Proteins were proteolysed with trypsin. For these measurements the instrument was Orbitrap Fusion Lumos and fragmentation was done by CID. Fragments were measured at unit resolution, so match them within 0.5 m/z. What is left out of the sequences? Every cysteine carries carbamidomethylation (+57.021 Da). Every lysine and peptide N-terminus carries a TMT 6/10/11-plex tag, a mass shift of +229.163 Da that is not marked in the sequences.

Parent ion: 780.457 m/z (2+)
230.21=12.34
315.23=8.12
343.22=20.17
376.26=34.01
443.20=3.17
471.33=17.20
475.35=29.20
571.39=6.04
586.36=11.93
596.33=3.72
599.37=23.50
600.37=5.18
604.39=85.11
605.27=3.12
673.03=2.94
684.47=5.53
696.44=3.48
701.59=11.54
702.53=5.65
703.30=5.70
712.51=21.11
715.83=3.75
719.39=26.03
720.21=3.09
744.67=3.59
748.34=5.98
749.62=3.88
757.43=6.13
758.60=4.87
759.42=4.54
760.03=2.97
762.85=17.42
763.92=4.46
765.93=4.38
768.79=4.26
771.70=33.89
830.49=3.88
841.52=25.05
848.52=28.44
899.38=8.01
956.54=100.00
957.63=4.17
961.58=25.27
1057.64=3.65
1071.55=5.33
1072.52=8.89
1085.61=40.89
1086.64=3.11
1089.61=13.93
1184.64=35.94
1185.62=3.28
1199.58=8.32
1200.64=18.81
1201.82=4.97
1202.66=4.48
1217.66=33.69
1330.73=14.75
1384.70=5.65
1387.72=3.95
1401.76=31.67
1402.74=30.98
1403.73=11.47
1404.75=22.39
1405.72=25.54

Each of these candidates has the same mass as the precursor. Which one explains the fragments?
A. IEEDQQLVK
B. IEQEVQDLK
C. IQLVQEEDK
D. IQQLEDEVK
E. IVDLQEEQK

Candidate D, IQQLEDEVK.

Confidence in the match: 0.99
Identified fragments:
956.54	b6
604.39	y3
1085.61	b7
1184.64	b8
376.26	y1
771.70	parent-H2O++
1217.66	y8
475.35	y2
848.52	y5
719.39	y4
961.58	y6
841.52	b5
599.37	b3
712.51	b4
343.22	b1
1200.64	y8-NH3
471.33	b2
1089.61	y7
586.36	y3-H2O
1072.52	y7-NH3
1199.58	y8-H2O
315.23	a1
571.39	a3
684.47	a4
1071.55	y7-H2O
600.37	b3 isotope
1201.82	y8-NH3 isotope
957.63	b6 isotope
830.49	y5-H2O
1057.64	a7
1185.62	b8 isotope
443.20	a2
605.27	y3 isotope
1086.64	b7 isotope
720.21	y4 isotope